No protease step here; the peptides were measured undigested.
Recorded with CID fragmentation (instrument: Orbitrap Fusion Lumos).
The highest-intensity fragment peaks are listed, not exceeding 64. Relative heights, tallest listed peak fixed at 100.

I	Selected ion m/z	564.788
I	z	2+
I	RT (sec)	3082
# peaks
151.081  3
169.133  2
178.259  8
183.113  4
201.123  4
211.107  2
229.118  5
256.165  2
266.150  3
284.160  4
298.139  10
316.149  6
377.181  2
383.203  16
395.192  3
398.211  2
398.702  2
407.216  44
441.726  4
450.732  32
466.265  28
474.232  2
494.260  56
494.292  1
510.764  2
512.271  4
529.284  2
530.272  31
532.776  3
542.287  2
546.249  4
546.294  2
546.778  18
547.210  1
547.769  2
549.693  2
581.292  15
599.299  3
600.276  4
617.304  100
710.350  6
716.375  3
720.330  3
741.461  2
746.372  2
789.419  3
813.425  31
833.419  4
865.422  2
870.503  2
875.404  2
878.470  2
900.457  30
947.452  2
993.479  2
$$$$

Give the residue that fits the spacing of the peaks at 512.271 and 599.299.
Gap of 87.028 observed, consistent with residue mass 87.032 for serine (S).

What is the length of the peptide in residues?
Length: 10 residues.

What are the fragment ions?
mz,ion
201.123,a2
211.107,b2-H2O
229.118,b2
266.150,internal VSP-H2O
284.160,internal VSP
298.139,b3-H2O
316.149,b3
383.203,y3
395.192,b4-H2O
398.211,y7-H2O(2+)
398.702,y7-NH3(2+)
407.216,y7(2+)
441.726,y8-H2O(2+)
450.732,y8(2+)
494.260,b5-H2O
512.271,b5
530.272,y4
581.292,b6-H2O
599.299,b6
600.276,y5-NH3
617.304,y5
716.375,y6
746.372,b7
813.425,y7
865.422,b8-H2O
900.457,y8
993.479,b9-H2O

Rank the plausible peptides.
#1 EVSPVSFHQV, high

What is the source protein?
Prolyl 3-hydroxylase OGFOD1 (OGFOD1, Q8N543), residues 211 to 220.

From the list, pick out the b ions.
b2, b3, b5, b6 and b7.

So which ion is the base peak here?
The signal at m/z 617.304 is annotated y5: the last 5 residues (SFHQV), charge 1+.